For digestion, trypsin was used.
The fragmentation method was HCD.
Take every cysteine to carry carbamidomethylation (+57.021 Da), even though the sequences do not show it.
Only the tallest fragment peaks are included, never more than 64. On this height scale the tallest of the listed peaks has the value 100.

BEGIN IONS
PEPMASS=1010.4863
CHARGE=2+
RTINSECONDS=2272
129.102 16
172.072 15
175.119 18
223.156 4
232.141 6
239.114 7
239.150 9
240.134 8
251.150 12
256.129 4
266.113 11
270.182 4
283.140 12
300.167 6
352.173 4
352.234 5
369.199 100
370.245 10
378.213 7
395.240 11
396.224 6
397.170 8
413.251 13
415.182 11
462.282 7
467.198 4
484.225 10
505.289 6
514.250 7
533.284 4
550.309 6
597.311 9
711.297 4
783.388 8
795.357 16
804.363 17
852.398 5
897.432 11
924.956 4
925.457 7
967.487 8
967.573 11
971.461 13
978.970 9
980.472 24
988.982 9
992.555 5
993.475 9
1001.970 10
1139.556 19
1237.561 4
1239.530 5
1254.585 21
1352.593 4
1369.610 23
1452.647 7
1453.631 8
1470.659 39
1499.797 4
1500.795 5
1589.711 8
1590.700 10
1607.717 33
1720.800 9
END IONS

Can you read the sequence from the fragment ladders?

For the precursor at m/z 1010.4863 in charge state 2+, the neutral mass is 2018.958 Da.

y series, reading in from the C-terminus, initial value water plus a proton (19.018):
y1 175.119: +156.101 = R
y2 232.141: +57.022 = G
y3 369.199: +137.058 = H
y4 484.225: +115.026 = D
y5 597.311: +113.086 = L/I
y6 783.388: +186.077 = W
y7 897.432: +114.044 = N
y9 1139.556: +242.124 = a gap that may be E + L/I, or K + N (this step gives no order)
y10 1254.585: +115.029 = D
y11 1369.610: +115.025 = D
y12 1470.659: +101.049 = T
y13 1607.717: +137.058 = H
y14 1720.800: +113.083 = L/I
Remaining mass between the last y ion and MH+: 299.17 = a gap that may be L/I + W (this step gives no order)

The b-ion series, read from the N-terminus, with a start of 1.007 (one proton):
b(n) 172.072: +171.065 = a gap that may be G + N (this step gives no order)
b(n) 300.167: +128.095 = K
b(n) 413.251: +113.084 = L/I
b(n) 550.309: +137.058 = H

What the steps support is [171.065 Da]KLHTDD[242.124 Da]NWLDHGR; they leave the rest open. Mass does not tell L from I, so L stands for either.

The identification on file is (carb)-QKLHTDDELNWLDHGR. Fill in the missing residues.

The gap of 171.065 is (carb)-Q, calculated 171.064.
The gap of 242.124 is EL, calculated 242.127.
Calculated mass 2018.956 Da; observed 2018.958 Da.

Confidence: near certain
Peak labels: y3 at 369.20, y12 at 1470.66, y13 at 1607.72, y11 at 1369.61, y10 at 1254.59, y9 at 1139.56, y1 at 175.12, y13^2 at 804.36, y13-H2O^2 at 795.36, b1 at 172.07, b3 at 413.25, b2-NH3 at 283.14, int. LH at 251.15, y7 at 897.43, b3-H2O at 395.24, y4 at 484.23, p-NH3^2 at 1001.97, y13-NH3 at 1590.70, y14 at 1720.80, y5 at 597.31, y13-H2O at 1589.71, y6 at 783.39, y12-NH3 at 1453.63, y15^2 isotope at 925.46, int. HT at 239.11, y12-H2O at 1452.65, b4 at 550.31, b2 at 300.17, y2 at 232.14, b3-NH3 at 396.22, y14-NH3^2 at 852.40, y3-NH3 at 352.17, y11-NH3 at 1352.59, y4-NH3 at 467.20, b4-NH3 at 533.28, int. LH-CO at 223.16, y15^2 at 924.96